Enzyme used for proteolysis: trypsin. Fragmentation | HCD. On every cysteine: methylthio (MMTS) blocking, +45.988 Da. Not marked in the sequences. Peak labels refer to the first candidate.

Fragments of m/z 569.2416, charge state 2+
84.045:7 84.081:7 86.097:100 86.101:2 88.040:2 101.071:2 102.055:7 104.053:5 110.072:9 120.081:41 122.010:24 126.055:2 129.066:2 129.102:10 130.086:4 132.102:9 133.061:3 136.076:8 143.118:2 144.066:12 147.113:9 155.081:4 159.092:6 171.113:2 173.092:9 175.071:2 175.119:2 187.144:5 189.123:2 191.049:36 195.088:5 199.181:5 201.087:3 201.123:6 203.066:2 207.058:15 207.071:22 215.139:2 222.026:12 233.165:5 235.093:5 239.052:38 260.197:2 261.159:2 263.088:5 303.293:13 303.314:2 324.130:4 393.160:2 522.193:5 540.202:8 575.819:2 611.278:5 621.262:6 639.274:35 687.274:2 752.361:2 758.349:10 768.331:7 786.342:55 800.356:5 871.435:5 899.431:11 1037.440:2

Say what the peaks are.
{"y(2)": 239.052, "b(2)": 195.088, "b(3)": 324.130, "b(5)": 540.202, "b(6)": 639.274, "b(7)": 786.342, "b(8)": 899.431, "b(5)-H2O": 522.193, "b(6)-H2O": 621.262, "b(7)-H2O": 768.331, "a(6)": 611.278, "a(7)": 758.349, "a(8)": 871.435, "internal FI-CO": 233.165, "internal IC-CO": 235.093, "internal FI": 261.159, "internal IC": 263.088, "imm E-H2O": 84.045, "imm L/I": 86.097, "imm E": 102.055, "imm H": 110.072, "imm F": 120.081}

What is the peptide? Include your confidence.
* GHESEVFICA - confident

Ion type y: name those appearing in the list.
y2.